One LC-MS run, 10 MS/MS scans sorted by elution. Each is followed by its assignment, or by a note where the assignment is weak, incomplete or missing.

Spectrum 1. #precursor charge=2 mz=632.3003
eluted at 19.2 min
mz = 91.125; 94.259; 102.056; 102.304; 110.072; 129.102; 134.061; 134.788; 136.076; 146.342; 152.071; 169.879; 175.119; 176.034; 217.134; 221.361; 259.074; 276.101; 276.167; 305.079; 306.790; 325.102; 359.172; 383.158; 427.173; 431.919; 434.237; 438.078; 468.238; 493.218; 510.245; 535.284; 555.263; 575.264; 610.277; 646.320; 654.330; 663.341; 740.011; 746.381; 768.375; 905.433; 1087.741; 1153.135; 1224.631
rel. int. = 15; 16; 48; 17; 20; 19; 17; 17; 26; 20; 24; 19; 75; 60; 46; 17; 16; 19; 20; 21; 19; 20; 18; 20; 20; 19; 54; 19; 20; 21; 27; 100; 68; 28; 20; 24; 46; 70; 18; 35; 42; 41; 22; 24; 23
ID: PFNHNVHNER (very strong)
Fragment ions: y1 (175.12), y4 (555.26), y5 (654.33), y6 (768.38), y7 (905.43), y8++ (510.25), b3 (359.17), b5 (610.28), y9-NH3++ (575.26), a2 (217.13), imm E (102.06), imm H (110.07)

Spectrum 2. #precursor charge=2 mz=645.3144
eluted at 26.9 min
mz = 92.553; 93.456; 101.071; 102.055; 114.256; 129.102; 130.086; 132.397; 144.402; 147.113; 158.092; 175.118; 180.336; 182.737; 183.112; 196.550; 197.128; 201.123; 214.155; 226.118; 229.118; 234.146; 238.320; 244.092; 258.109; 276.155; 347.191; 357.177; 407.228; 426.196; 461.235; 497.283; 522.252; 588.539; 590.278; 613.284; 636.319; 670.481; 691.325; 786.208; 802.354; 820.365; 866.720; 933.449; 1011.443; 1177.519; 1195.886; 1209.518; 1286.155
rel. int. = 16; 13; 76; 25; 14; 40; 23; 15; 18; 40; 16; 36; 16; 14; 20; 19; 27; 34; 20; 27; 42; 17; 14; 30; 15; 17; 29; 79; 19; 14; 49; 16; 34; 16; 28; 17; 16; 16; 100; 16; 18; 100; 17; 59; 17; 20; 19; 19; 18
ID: IDQLETENAEK (very strong)
Fragment ions: y1 (147.11), y2 (276.16), y3 (347.19), y4 (461.24), y5 (590.28), y6 (691.33), y7 (820.37), y8 (933.45), b2 (229.12), b3 (357.18), y1-H2O (129.10), y1-NH3 (130.09), y7-H2O (802.35), y9-H2O++ (522.25), a2 (201.12), internal DQ (244.09), imm Q (101.07), imm E (102.06)

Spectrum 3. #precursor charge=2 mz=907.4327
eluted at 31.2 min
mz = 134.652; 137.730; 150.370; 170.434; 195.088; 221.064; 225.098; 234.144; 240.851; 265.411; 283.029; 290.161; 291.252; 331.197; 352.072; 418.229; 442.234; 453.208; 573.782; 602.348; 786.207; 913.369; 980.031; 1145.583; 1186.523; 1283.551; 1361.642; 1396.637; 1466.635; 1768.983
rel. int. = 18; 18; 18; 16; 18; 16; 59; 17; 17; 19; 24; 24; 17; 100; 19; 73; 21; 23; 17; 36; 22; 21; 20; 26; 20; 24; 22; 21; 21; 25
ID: HSLDTN[+0.9840]NEGGSVAISPSK (moderate) or HSLDTNN[+0.9840]EGGSVAISPSK (very weak)
Fragment ions for the first candidate: y2 (234.14), y3 (331.20), y4 (418.23), y6 (602.35), y12 (1145.58), y14 (1361.64), b2 (225.10), b4 (453.21), b13 (1283.55), b14 (1396.64), b15-NH3 (1466.64)

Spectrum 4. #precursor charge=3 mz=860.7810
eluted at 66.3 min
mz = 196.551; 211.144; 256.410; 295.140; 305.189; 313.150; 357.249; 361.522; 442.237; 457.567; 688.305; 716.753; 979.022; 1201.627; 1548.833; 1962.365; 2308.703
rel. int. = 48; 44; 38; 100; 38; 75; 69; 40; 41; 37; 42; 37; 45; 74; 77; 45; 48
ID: PSQPSQPNPVPLHPETSTTEVPIK (weak)
Fragment ions: y3 (357.25), y11 (1201.63), y14 (1548.83), b3 (313.15), b3-H2O (295.14), internal PL (211.14)

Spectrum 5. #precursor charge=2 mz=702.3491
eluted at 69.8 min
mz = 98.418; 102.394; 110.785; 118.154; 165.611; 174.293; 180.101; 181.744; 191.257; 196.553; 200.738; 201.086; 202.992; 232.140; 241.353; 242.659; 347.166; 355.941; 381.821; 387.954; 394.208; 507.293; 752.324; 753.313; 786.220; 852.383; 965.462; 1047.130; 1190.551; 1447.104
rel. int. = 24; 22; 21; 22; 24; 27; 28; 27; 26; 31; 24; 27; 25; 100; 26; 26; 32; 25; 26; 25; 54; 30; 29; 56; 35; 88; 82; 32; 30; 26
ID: GPNGLLVYQDN[+0.9840]GR (strong)
Fragment ions: y2 (232.14), y3 (347.17), y6 (753.31), y7 (852.38), y8 (965.46)

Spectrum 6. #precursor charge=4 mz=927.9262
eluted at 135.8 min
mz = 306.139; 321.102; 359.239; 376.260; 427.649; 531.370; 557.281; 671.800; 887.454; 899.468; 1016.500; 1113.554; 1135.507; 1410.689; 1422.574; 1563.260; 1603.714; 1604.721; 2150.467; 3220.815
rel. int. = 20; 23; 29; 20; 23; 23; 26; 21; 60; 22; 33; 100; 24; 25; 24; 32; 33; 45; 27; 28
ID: VDAGQSLYHSMWDIPDHSAWPEAPEGENLDALR via the M+2 peak (weak)
Fragment ions: y3 (359.24), y8 (887.45), y9 (1016.50), y10 (1113.55), y10++ (557.28), y13 (1410.69), b14 (1603.71), b14 M+1 (1604.72)

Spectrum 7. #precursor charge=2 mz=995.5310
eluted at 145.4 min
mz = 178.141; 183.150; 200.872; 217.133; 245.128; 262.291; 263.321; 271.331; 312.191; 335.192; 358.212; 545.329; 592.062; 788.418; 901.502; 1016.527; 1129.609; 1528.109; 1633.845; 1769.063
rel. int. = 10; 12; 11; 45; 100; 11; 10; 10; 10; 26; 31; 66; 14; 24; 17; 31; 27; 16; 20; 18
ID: PFIFQEVIDLGGEPITSK (strong)
Fragment ions: y3 (335.19), y5 (545.33), y8 (788.42), y9 (901.50), y10 (1016.53), y11 (1129.61), b2 (245.13), b3 (358.21), a2 (217.13), internal PIT (312.19)

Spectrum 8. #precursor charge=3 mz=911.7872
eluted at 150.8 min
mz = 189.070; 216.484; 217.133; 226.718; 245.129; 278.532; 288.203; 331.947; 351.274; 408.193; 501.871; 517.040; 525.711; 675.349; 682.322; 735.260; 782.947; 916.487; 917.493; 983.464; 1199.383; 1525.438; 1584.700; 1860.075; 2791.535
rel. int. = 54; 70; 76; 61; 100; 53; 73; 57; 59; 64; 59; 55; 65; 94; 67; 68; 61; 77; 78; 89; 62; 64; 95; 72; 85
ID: PFYPGLLQYMTSGPVVAMVWEGYK (strong)
Fragment ions: y5 (682.32), y8 (983.46), b2 (245.13), b3 (408.19), b6 (675.35), b8 (916.49), a2 (217.13), b8 M+1 (917.49)

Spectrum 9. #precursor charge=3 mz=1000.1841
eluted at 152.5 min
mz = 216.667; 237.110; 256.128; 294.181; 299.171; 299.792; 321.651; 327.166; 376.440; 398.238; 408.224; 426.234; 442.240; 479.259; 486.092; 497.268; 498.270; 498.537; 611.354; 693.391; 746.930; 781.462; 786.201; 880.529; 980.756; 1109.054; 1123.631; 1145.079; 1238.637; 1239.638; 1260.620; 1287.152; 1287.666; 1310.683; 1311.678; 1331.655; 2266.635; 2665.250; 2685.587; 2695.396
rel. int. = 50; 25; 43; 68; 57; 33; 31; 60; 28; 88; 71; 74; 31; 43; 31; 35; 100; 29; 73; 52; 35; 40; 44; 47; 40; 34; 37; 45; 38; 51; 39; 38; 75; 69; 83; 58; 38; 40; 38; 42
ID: TGPAVATLAGVSEAESLIADNEVAVIGFFK, carrying a sodium ion in place of a proton (+21.982 Da) at an undetermined site (weak)
Fragment ions: y2 (294.18), y4 (498.27), y5 (611.35), y7 (781.46), y8 (880.53), y11 (1260.62), y12 (1331.66), y21++ (1109.05), y25++ (1287.15), b3 (256.13), b4 (327.17), b5 (426.23), b6 (497.27), b5-H2O (408.22), b6-H2O (479.26), b8-H2O (693.39), a4 (299.17), a5 (398.24)

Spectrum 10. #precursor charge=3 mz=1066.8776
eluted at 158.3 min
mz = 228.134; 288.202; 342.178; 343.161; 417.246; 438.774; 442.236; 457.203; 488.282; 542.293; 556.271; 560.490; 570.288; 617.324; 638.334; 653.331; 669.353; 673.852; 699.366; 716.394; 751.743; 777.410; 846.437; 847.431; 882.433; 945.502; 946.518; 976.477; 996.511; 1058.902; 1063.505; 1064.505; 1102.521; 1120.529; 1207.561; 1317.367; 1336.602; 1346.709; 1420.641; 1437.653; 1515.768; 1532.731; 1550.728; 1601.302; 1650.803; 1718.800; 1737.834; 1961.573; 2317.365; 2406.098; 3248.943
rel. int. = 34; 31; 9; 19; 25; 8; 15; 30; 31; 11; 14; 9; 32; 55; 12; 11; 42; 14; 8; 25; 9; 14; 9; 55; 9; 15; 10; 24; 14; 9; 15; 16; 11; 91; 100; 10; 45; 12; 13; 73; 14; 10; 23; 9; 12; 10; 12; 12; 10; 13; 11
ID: NINDLVGSSIYVAVSVLTESGSEM[+15.9949]VEAELR via the M+1 peak (strong)
Fragment ions: y2 (288.20), y3 (417.25), y4 (488.28), y5 (617.32), y6 (716.39), b2 (228.13), b3 (342.18), b4 (457.20), b5 (570.29), b6 (669.35), y6-NH3 (699.37), b9-H2O (882.43), b15-NH3 (1515.77), a5 (542.29), internal IND (343.16)

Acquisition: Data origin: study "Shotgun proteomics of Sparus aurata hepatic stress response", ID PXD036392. The sample was obtained from Sparus aurata. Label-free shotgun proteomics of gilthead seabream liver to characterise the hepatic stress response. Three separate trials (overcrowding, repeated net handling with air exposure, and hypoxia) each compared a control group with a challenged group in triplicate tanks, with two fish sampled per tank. Enzyme: trypsin. These spectra were measured on Q Exactive.